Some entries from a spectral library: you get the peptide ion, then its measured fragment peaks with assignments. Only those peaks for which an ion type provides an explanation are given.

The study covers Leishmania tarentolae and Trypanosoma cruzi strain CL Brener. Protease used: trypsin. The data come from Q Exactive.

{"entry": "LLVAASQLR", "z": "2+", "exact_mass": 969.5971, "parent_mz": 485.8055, "mz_values": [72.082, 86.097, 143.119, 171.114, 199.181, 227.177, 503.297, 574.333, 645.371, 744.440], "intensity_values": [283, 999, 131, 132, 957, 804, 192, 432, 711, 754], "ion": ["V immonium", "L/I immonium", "internal-VA-CO", "internal-VA", "a2", "b2", "y4", "y5", "y6", "y7"]}
Conf.: secure

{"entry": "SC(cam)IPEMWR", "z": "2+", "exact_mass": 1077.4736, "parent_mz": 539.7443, "mz_values": [86.097, 175.120, 220.076, 227.104, 248.071, 344.174, 358.145, 359.672, 361.156, 361.200, 475.215, 492.241, 621.285, 701.311, 718.337, 831.422], "intensity_values": [370, 48, 97, 28, 607, 19, 24, 88, 26, 17, 17, 85, 39, 46, 999, 160], "ion": ["L/I immonium", "y1", "a2", "internal-PE", "b2", "y2-NH3", "internal-PEM", "y5(2+)", "b3", "y2", "y3-NH3", "y3", "y4", "y5-NH3", "y5", "y6"]}
Conf.: secure

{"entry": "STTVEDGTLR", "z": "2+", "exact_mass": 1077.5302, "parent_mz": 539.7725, "mz_values": [84.045, 161.093, 171.077, 173.129, 175.120, 189.088, 201.124, 272.124, 446.272, 561.300, 672.328, 690.345, 789.412, 890.454], "intensity_values": [51, 181, 126, 320, 58, 210, 155, 407, 298, 340, 56, 999, 461, 371], "ion": ["E-H2O immonium", "a2", "b2-H2O", "internal-TV-CO", "y1", "b2", "internal-TV", "b3-H2O", "y4", "y5", "y6-H2O", "y6", "y7", "y8"]}
Conf.: secure

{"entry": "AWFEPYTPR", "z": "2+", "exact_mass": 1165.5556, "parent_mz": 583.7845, "mz_values": [120.082, 175.120, 230.131, 258.125, 317.174, 633.339, 762.384, 909.450], "intensity_values": [194, 163, 339, 602, 124, 999, 319, 715], "ion": ["F immonium", "y1", "a2", "b2", "y5(2+)", "y5", "y6", "y7"]}
Conf.: secure